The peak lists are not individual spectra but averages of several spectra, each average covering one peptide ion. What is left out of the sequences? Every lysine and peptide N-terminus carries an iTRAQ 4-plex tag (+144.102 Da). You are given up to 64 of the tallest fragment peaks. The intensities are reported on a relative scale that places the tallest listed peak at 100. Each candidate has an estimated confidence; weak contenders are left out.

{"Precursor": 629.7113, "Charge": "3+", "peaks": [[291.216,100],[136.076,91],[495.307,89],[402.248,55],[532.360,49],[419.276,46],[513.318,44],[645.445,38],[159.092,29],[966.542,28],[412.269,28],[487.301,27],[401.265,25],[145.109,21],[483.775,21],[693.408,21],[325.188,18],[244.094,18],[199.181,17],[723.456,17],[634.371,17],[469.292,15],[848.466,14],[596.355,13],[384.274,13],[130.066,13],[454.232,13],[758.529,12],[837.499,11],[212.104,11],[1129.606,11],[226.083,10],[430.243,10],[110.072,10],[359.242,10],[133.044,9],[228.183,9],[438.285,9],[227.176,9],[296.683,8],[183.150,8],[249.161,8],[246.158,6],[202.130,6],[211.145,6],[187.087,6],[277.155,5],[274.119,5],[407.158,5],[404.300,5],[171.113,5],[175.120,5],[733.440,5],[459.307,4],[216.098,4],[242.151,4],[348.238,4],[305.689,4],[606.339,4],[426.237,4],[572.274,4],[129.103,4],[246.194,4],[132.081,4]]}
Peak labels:
y1 +K 291.216
y2 +Q 419.276
y3 +I 532.360
y4 +L 645.445
y5 +I 758.529
b1 +G 202.130
b3 +PL 412.269
b4 +T 513.318
b6 +PL 723.456
b7 +N 837.499
b8 +E 966.542
b9 +Y 1129.606
y2-H2O 401.265
y2-NH3 402.248
b4-H2O 495.307
a3 384.274
int. PL-CO 183.150
int. IL-CO 199.181
int. PL 211.145
int. NE-CO 216.098
int. NE-H2O 226.083
int. IL 227.176
int. IQ 242.151
int. NE 244.094
int. YI-CO 249.161
int. YI 277.155
int. PLN 325.188
int. NEY 407.158
int. TPLN 426.237
int. PLNE 454.232
imm Y 136.076
cleaved tag 145.109
Best candidate: GPLTPLNEYILIQK
Estimated probability: 99%
PTMs: only the fixed ones
Elemental formula: C83[13C]6H147N19[15N]2O23
Calculated monoisotopic mass: 1886.1121 Da

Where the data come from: Origin (species): Plasmodium falciparum. Fragmented by HCD.